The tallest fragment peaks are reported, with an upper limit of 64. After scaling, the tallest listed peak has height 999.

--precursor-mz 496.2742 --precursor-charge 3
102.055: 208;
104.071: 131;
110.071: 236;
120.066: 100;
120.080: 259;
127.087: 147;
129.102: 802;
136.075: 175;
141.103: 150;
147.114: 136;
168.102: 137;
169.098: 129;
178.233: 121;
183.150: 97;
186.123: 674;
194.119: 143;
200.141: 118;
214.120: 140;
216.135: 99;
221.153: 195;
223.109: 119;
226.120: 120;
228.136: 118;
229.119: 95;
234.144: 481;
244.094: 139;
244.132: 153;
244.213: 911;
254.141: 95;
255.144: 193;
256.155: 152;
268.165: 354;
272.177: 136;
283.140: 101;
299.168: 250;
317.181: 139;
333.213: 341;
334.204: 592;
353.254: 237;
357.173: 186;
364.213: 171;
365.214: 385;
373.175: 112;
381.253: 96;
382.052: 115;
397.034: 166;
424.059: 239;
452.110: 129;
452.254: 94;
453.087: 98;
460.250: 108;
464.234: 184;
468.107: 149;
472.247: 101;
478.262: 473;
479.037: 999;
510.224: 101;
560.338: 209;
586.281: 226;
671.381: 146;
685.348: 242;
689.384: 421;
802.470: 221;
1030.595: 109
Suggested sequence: NVDKEVIENIVSK
Chance of being right: 0.99
Molecular formula: C64H111N17O23; Theoretical neutral mass: 1485.8039 Da; Mass error: -2.1 ppm; Bonds covered: 9 of 12; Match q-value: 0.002; Source protein: Thioredoxin-like isoform X2 (LOC103518446, A0A1S3DH26); Residues: 130-142; Neutral mass: 1485.801 Da; Residues the ladder does not order: N1-V2, D3-K4, N9-I10
Matched peaks: 147.114 (y1) | 234.144 (y2) | 333.213 (y3) | 560.338 (y5) | 689.384 (y6) | 802.470 (y7) | 1030.595 (y9) | 214.120 (b2) | 586.281 (b5) | 685.348 (b6) | 464.234 (b8 2+) | 129.102 (y1-H2O) | 216.135 (y2-H2O) | 671.381 (y6-H2O) | 186.123 (a2) | 102.055 (immonium E)

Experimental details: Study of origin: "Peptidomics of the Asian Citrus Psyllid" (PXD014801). The sample was obtained from Diaphorina citri. Enzyme: none (no digestion step). Instrument of acquisition: Orbitrap Fusion Lumos.